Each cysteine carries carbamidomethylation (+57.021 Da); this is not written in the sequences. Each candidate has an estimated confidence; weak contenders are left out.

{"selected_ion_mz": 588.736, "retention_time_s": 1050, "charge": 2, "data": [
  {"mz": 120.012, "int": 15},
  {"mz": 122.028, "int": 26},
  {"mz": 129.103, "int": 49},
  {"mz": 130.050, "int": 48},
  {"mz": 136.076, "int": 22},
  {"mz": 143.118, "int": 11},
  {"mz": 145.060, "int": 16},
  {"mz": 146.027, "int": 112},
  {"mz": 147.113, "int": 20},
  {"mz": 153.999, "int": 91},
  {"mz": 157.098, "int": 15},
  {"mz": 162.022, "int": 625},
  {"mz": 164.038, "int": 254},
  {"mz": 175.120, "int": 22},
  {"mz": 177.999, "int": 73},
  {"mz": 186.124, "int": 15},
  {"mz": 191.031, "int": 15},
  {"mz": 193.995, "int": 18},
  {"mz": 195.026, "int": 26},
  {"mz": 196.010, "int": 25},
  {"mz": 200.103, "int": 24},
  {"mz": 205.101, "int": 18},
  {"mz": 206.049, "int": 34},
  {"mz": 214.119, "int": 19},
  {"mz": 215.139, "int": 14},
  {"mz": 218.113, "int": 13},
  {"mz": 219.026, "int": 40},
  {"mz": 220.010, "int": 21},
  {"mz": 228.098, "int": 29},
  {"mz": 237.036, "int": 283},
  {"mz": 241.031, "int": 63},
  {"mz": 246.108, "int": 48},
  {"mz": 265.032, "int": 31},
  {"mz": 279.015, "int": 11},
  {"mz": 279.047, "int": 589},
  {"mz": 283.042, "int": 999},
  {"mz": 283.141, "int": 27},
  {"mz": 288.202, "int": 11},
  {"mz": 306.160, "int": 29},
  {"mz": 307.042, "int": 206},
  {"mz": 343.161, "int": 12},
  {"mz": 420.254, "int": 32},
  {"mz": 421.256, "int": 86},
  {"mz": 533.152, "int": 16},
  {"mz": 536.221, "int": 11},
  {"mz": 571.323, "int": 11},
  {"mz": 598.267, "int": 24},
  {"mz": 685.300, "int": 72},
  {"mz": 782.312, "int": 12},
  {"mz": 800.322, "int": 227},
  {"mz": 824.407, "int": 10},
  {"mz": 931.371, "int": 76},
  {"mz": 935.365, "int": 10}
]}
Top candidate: SGTMN[Deamidated]SYEMR
Confidence: probable, 90%
Modified residues: deamidation on N5; Chemical formula: C46H73N13O19S2; Bonds covered: 7 of 9
Ions assigned:
ion	m/z
y6	800.322
y7	931.371
y5	685.300
b3	246.108
y2	306.160
b3-H2O	228.098
y4	598.267
immonium Y	136.076
y1	175.120
b2	145.060
a3	218.113
y6-H2O	782.312
y9-H2O^2+	536.221

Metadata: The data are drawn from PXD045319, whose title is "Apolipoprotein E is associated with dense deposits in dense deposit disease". The sample comes from Homo sapiens. Recorded for this sample: material: laser-microdissected glomeruli (FFPE kidney biopsy). Digestion: trypsin.